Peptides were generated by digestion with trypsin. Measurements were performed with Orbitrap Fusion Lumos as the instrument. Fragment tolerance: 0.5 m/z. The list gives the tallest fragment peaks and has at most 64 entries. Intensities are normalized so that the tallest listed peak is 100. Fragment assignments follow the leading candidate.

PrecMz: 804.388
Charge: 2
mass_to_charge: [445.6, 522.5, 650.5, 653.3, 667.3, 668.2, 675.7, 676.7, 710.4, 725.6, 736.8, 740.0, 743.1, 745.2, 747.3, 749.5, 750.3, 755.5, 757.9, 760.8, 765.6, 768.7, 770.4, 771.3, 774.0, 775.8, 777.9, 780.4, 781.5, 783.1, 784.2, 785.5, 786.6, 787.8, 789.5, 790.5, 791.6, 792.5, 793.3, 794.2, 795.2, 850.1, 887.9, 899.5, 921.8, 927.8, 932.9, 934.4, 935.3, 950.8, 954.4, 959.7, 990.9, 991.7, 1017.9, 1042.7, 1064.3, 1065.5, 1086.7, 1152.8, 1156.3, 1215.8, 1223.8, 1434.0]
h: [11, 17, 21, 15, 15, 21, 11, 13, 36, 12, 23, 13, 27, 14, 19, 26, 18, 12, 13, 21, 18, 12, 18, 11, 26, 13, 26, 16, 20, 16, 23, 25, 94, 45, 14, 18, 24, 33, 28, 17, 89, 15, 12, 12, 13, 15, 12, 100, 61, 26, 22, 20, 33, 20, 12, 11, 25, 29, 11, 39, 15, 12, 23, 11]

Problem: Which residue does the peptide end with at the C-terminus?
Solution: R, arginine.

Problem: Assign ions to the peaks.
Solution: y4 = 522.5, y5 = 650.5, y6 = 749.5, prec-H2O++ = 795.2, y8 = 950.8, b11 = 1086.7, y10 = 1152.8, b12 = 1215.8, y11 = 1223.8, b14 = 1434.0

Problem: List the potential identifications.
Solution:
1. AVDVASDSNVQEFAR, 99%

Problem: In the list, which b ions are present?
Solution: b11, b12 and b14.